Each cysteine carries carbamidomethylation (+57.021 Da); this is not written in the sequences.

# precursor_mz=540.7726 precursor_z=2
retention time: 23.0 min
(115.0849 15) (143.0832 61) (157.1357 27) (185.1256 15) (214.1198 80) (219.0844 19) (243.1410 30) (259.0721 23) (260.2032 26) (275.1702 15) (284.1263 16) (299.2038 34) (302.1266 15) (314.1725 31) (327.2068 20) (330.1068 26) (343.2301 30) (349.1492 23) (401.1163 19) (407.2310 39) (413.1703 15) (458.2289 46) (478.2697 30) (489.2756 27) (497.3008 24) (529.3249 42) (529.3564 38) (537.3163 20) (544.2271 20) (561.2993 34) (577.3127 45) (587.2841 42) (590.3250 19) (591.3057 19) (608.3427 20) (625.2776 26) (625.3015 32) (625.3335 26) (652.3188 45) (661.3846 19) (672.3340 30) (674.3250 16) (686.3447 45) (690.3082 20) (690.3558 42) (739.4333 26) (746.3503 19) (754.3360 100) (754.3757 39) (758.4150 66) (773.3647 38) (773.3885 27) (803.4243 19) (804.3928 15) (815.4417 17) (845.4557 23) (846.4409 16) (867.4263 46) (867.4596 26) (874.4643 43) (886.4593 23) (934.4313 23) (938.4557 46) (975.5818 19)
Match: AAALEM[+15.9949]AM[+15.9949]IK [99%]
Monoisotopic mass: 1079.5355 Da
Intensity explained: 32%
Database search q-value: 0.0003
Measured neutral mass: 1079.531 Da
Stretches of unproven order: M8-I9
Assignments: 407.23 y3; 478.27 y4; 625.30 y5; 754.34 y6; 867.43 y7; 938.46 y8; 143.08 b2; 214.12 b3; 327.21 b4; 674.33 b7; 934.43 b9; 343.23 y3-CH4SO; 874.46 y8-CH4SO; 115.08 a2; 314.17 int(ALE)

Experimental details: Sample: Mus musculus. Recorded for this sample: run type: fraction series; material: cardiac mitochondria; extract: SDS-PAGE in-gel tryptic digest. Proteins were proteolysed with trypsin. Instrument | TripleTOF 5600.